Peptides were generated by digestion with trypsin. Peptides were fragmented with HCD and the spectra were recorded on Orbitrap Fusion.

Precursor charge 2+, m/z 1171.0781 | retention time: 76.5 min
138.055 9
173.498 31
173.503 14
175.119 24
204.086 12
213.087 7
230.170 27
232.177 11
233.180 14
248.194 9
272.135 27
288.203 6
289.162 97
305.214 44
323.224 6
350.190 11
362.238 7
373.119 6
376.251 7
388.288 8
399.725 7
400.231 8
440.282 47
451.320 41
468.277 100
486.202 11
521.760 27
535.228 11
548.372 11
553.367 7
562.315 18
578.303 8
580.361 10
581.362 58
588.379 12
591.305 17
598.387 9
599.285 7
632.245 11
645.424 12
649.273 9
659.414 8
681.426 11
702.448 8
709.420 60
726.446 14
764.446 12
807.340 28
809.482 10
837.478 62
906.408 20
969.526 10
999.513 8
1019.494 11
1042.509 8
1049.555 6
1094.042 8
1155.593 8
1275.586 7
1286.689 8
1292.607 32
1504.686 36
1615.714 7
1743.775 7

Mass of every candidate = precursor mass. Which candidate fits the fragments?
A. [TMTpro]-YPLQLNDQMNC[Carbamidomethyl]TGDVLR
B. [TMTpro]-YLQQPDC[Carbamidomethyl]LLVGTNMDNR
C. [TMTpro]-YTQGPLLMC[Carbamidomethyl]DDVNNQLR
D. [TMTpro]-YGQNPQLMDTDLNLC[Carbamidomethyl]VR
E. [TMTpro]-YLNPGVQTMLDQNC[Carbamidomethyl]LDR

Candidate B. Matched b and y fragment ions: 3 for A, 14 for B, 3 for C, 2 for D and 3 for E.

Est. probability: 0.99
Assigned peaks:
- 175.119: y1
- 289.162: y2
- 535.228: y4
- 649.273: y5
- 807.340: y7
- 906.408: y8
- 1019.494: y9
- 1292.607: y11
- 1504.686: y13
- 468.277: b1
- 581.362: b2
- 709.420: b3
- 837.478: b4
- 1049.555: b6
- 272.135: y2-17
- 632.245: y5-17
- 1275.586: y11-17
- 1615.714: y14-17
- 1743.775: y15-17
- 440.282: a1
- 553.367: a2
- 681.426: a3
- 809.482: a4
- 213.087: internal-PD
- 373.119: internal-PDC[Carbamidomethyl]
- 486.202: internal-PDC[Carbamidomethyl]L
- 599.285: internal-PDC[Carbamidomethyl]LL
- 305.214: whole tag